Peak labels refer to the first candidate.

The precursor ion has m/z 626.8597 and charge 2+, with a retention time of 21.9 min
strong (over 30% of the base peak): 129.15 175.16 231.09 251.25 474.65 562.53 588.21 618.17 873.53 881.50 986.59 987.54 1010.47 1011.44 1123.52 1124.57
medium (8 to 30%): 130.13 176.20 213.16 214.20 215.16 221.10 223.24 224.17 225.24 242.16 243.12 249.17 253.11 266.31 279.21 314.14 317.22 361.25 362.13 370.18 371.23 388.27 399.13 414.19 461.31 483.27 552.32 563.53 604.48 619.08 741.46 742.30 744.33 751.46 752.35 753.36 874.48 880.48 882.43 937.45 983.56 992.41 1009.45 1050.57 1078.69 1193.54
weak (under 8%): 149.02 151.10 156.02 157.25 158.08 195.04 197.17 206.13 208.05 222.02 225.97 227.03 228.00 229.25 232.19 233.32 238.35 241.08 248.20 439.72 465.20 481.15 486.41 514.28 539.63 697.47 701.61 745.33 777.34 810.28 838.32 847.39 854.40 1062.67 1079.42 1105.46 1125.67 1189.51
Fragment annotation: 175.16 = y1+ | 604.48 = y5+ | 741.46 = y6+ | 854.40 = y7+ | 983.56 = y8+ | 399.13 = b3+ | 777.34 = b6+ | 1078.69 = b9+ | 253.11 = b2-NH3+ | 242.16 = a2+ | 371.23 = a3+ or y6++ | 618.17 = p-H2O++
Assignment: LREIHQTSIR (prob. 99%)
Elemental formula: C53H93N19O16; Mass error: +0.1 ppm; Intensity explained: 16%; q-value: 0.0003; From protein: Bacterial proteasome activator (bpa, A0R5Z0); Protein positions: 70-79; Taxon: Mycolicibacterium smegmatis; Precursor neutral mass: 1251.705 Da

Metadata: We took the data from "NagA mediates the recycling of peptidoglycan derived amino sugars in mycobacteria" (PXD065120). Species sampled: Mycolicibacterium smegmatis. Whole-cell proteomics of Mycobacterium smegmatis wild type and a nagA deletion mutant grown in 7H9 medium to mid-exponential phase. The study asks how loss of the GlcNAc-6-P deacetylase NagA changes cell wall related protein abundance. Protease: trypsin. Data acquired on Orbitrap Fusion. Fragments were measured at unit resolution, so match them within 0.5 m/z.